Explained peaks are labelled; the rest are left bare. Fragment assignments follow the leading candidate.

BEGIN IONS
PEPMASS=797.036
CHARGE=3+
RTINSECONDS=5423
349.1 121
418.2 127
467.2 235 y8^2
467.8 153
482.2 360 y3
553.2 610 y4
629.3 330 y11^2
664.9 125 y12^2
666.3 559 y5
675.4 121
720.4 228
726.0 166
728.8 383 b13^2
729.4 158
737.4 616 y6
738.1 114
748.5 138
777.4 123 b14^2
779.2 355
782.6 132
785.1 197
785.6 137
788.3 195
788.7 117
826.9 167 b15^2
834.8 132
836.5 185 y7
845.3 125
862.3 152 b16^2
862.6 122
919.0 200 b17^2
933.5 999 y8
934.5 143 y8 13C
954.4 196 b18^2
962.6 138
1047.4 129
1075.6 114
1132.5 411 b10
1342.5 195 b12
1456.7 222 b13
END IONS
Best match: GQELSDHYMAPLNPVALAC[Carbamidomethyl]M[Oxidation]R, probability 90%
Modifications: carbamidomethylation on C19 and oxidation on M20
Intensity explained: 66%
Cleavages seen: 9 of 20
Observed mass: 2388.086 Da

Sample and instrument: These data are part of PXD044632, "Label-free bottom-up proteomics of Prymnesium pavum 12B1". Organism: Prymnesium parvum. Sample details: strain: 12B1; material: lyophilized cell pellet; extract: tryptic peptides (urea/SDS lysate). The protease used was trypsin. Recorded with CID fragmentation (instrument: Orbitrap Fusion). Fragment tolerance: 0.5 m/z.